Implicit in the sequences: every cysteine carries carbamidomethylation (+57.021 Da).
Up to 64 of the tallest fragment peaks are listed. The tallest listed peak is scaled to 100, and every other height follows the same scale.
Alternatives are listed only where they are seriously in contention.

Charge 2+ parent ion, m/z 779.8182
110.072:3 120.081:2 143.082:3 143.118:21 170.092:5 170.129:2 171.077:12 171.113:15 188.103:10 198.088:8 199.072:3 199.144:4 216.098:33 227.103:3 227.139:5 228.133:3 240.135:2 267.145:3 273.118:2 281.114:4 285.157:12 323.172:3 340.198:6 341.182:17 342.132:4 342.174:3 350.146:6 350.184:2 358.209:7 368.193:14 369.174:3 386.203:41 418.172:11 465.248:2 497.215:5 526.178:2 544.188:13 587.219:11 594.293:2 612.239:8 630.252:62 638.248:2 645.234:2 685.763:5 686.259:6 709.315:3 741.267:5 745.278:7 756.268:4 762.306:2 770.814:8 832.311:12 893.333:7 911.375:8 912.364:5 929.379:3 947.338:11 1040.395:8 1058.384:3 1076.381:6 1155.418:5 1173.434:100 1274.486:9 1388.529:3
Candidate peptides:
#1 GLNTPEDSDPDHFD (prob. 0.99)
Modified residues: none; Molecular formula: C65H91N17O28; Monoisotopic mass: 1557.6219 Da; Precursor mass error: -0.1 ppm; Explained intensity: 83%; Protein: A disintegrin and metalloproteinase with thrombospondin motifs 4 (ADAMTS4, O75173); Organism: Homo sapiens; Measured neutral mass: 1557.622 Da
Labelled peaks:
y10: 1173.43
y5: 630.25
b4: 386.20
int(NT): 216.10
a2: 143.12
b2: 171.11
b4-H2O: 368.19
int(PEDSD): 544.19
b3: 285.16
y7: 832.31
y10++: 587.22
y3: 418.17
y8: 947.34
int(NT-CO): 188.10
y11: 1274.49
prec-H2O++: 770.81
y5-H2O: 612.24
int(NT-H2O): 198.09
b9-H2O: 911.38
a4: 358.21
y6: 745.28
y12-NH3++: 686.26
int(PDH): 350.15
y9: 1076.38
b9-NH3: 912.36
int(PDHF): 497.22
y12-H2O++: 685.76
y10-H2O: 1155.42
y2: 281.11
int(PED): 342.13
b4-NH3: 369.17
imm(H): 110.07
b3-H2O: 267.15
b7-H2O: 709.32
y12: 1388.53
b9: 929.38
int(PE): 227.10
int(LN): 228.13
b6-H2O: 594.29
imm(F): 120.08
b5-H2O: 465.25

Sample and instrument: Sample from Homo sapiens. Fragmentation by HCD.